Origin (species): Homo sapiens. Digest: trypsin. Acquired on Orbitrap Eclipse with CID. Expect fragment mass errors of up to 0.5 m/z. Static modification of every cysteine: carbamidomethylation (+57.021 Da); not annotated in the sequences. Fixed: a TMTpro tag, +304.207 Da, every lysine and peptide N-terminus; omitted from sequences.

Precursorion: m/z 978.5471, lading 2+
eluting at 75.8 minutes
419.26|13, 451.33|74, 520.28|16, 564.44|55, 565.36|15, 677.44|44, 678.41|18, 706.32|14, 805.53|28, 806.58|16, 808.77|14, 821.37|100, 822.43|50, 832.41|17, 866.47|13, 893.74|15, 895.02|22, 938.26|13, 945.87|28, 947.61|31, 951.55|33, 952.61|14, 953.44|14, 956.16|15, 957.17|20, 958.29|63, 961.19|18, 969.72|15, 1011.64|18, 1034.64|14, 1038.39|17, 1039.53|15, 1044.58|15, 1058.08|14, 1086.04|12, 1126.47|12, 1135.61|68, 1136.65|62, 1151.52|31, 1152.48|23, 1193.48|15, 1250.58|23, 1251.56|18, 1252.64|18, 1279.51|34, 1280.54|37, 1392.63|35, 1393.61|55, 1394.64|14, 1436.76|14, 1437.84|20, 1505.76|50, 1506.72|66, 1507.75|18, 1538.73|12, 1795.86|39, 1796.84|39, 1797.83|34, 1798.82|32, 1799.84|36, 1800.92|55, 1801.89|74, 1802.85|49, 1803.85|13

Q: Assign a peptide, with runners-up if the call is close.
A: NTWDCGLQILK
Match confidence: very strong

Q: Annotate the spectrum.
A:
mz,ion
451.33,y1
564.44,y2
677.44,y3
805.53,y4
1135.61,y7
1250.58,y8
1436.76,y9
419.26,b1
520.28,b2
706.32,b3
821.37,b4
1038.39,b6
1151.52,b7
1279.51,b8
1392.63,b9
1505.76,b10
969.72,precursor-18^2
565.36,y2+i
806.58,y4+i
822.43,b4+i
1152.48,b7+i
1251.56,y8+i

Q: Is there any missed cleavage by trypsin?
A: Zero missed sites.

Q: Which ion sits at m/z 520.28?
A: The identity of the m/z 520.28 peak is b2: the first 2 residues (NT), charge 1+.

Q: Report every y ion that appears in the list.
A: y1, y2, y3, y4, y7, y8 and y9.